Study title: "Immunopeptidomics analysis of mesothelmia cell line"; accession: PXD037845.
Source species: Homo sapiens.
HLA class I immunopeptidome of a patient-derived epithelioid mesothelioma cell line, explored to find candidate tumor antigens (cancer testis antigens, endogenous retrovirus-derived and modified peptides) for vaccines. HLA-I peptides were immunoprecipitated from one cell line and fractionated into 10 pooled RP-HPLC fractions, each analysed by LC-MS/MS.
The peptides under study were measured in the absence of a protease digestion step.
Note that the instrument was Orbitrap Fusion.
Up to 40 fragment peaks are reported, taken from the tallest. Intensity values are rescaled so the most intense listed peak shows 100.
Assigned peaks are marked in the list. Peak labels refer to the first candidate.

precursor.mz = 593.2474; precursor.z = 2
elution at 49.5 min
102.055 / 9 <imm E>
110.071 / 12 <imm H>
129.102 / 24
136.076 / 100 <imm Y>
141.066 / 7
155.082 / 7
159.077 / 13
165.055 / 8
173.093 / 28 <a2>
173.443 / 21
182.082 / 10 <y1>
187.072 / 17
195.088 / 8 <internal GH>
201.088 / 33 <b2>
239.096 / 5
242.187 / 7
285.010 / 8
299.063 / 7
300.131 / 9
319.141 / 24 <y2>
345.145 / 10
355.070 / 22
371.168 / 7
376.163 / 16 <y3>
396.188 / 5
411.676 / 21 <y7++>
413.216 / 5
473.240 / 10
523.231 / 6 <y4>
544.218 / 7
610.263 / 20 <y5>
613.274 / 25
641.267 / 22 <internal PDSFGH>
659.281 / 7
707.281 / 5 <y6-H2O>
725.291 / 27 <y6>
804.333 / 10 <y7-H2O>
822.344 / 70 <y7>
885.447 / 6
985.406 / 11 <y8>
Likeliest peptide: AEYPDSFGHY
Match confidence: 0.99
Mods: none | Elemental formula: C55H68N12O18 | Precursor error: +2.4 ppm | Share of listed intensity explained: 65% | Order not shown by the fragments: A1-E2